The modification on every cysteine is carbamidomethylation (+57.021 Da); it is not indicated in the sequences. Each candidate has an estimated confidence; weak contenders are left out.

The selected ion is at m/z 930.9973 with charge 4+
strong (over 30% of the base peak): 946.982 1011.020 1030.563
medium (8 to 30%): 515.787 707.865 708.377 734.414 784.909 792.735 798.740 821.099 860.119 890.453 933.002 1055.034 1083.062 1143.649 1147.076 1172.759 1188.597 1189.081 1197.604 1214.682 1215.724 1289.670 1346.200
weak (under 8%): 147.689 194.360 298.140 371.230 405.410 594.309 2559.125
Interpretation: IRQTVNRGGGGFGGGPGPGGLQSGQTIALPAQGLIEFR [fairly confident]
Modified residues: none
Formula: C162H262N52O49
Monoisotopic mass: 3719.9608 Da
Explained intensity: 77%
Cleavages seen: 12 of 37
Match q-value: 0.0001
Protein: Transcriptional regulator protein Pur-beta (Purb, O35295)
Position in protein: 158-195
Residues whose order the peaks leave open: I1-G15, P16-G17, P18-G20, S23-G24, P30-Q32, G33-R38
Fragment matches: 734.41 y6; 1030.56 y9; 515.79 y9++; 1143.65 y10; 1214.68 y11; 707.87 b15++; 784.91 b17++; 890.45 b20++; 946.98 b21++; 1011.02 b22++; 1083.06 b24++; 1147.08 b25++; 1197.60 b26++; 798.74 b26+++; 1289.67 b28++; 860.12 b28+++; 1346.20 b29++; 1188.60 b26-H2O++; 1189.08 b26-NH3++

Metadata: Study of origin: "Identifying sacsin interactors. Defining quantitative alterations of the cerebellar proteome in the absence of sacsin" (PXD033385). The study covers Homo sapiens and Mus musculus. Experimental condition: strain: C57BL/6; material: cerebellum; genotype: wild type; extract: whole tissue lysate (8 M urea); method: Orbitrap Exploris 480. Proteolysis: trypsin. The spectra were recorded with HCD fragmentation.